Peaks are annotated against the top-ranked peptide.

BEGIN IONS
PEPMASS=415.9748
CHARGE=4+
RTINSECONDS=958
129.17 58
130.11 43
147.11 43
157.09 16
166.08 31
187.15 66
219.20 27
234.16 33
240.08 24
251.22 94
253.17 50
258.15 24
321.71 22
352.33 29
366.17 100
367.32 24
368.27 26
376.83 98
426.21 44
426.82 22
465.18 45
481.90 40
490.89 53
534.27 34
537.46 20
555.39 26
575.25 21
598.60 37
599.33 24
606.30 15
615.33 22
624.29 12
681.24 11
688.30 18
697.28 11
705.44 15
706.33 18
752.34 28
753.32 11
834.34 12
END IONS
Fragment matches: 147.11 y1, 615.33 y5, 752.34 y6, 376.83 y6^2, 426.21 y7^2, 490.89 y8^2, 555.39 y9^2, 598.60 y10^2, 706.33 y12^2, 251.22 b2, 366.17 b3, 465.18 b4, 681.24 b6, 129.17 y1-H2O, 258.15 y2-NH3, 534.27 b5-H2O, 367.32 b3 13C, 753.32 y6 13C
Best candidate: LHDVSEEVHRALQK
Est. probability: 0.99
Alternatives: none
Modifications: none
Chemical formula: C71H117N23O23
Monoisotopic mass: 1659.8693 Da
Precursor error: +0.5 ppm
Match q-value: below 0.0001
Order taken from the database: L1-H2, R10-Q13

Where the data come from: Peptides were generated by digestion with trypsin. The spectra come from Orbitrap Fusion, and fragmentation was by HCD. The fragment scans are low resolution (about ±0.5 m/z).